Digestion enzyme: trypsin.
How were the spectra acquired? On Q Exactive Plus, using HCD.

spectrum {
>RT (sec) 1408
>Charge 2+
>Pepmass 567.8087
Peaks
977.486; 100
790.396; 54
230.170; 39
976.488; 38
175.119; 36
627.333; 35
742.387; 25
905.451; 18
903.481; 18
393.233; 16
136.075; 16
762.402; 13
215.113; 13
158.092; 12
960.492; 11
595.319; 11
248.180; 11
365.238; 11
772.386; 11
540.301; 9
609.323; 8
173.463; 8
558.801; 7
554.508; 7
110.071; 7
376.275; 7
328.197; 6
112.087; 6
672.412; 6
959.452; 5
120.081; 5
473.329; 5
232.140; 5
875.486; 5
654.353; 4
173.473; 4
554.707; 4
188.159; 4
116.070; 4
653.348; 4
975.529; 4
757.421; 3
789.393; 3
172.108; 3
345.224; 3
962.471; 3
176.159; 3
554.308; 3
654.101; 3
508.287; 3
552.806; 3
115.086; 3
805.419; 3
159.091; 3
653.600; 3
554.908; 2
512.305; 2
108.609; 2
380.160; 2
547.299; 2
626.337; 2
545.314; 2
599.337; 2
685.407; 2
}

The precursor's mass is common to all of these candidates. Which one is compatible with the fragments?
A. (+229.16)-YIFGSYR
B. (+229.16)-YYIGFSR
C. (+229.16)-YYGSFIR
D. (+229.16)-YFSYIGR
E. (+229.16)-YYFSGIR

D, (+229.16)-YFSYIGR. b and y ions matched in the spectrum: 4 for A, 4 for B, 4 for C, 12 for D and 6 for E.

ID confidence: very high, 99%
Fragment assignments:
790.396 b(4)
230.170 tag ion
175.119 y(1)
627.333 b(3)
742.387 y(6)
903.481 b(5)
393.233 b(1)
136.075 Imm-Y
762.402 a(4)
215.113 y(2)-NH3
158.092 y(1)-NH3
960.492 b(6)
595.319 y(5)
365.238 a(1)
772.386 b(4)-H2O
540.301 b(2)
609.323 b(3)-H2O
558.801 prec-H2O 2+
328.197 y(3)-NH3
112.087 Imm-R-NH3
120.081 Imm-F
232.140 y(2)
875.486 a(5)
345.224 y(3)
508.287 y(4)
512.305 a(2)
599.337 a(3)